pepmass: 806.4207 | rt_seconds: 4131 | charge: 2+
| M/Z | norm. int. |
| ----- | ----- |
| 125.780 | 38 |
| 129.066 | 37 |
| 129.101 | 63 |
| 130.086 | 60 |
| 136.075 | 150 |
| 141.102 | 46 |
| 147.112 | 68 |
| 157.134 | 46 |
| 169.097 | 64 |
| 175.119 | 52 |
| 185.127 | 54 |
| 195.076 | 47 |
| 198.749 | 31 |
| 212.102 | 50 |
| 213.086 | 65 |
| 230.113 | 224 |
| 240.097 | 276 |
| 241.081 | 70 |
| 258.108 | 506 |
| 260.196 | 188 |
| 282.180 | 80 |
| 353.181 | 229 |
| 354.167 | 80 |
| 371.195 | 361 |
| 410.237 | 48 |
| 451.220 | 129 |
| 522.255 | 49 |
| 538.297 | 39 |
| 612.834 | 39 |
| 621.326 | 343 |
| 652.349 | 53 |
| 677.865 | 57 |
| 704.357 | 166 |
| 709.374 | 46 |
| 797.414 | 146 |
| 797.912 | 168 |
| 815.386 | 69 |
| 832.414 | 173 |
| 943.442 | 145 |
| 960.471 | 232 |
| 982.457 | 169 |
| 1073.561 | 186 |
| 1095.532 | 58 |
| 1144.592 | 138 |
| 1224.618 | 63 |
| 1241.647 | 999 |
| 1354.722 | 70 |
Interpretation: QELPALQQNQSDLK (prob. 99%)
Elemental formula: C68H114N20O25; Calculated monoisotopic mass: 1610.8264 Da; Precursor mass error: +0.3 ppm; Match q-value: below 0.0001; Protein match: Actin cross-linking family 7 (Macf1, B1ARU4); Position in protein: 3607-3620; Order taken from the database: Q1-E2, N9-D12
Peak identities:
147.112: y1
260.196: y2
704.357: y6
832.414: y7
960.471: y8
1073.561: y9
1144.592: y10
1241.647: y11
621.326: y11++
1354.722: y12
677.865: y12++
258.108: b2
371.195: b3
129.101: y1-H2O
130.086: y1-NH3
815.386: y7-NH3
943.442: y8-NH3
1224.618: y11-NH3
240.097: b2-H2O
241.081: b2-NH3
353.181: b3-H2O
354.167: b3-NH3
451.220: b4-NH3
522.255: b5-NH3
230.113: a2
797.414: precursor-H2O++
797.912: precursor-NH3++
141.102: internal PA-CO
157.134: internal AL-CO
169.097: internal PA
185.127: internal AL
282.180: internal LPA
410.237: internal PALQ
538.297: internal PALQQ

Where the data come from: The sample derives from Mus musculus. Enzymatic digestion was performed using trypsin. Acquired on Q Exactive Plus with HCD.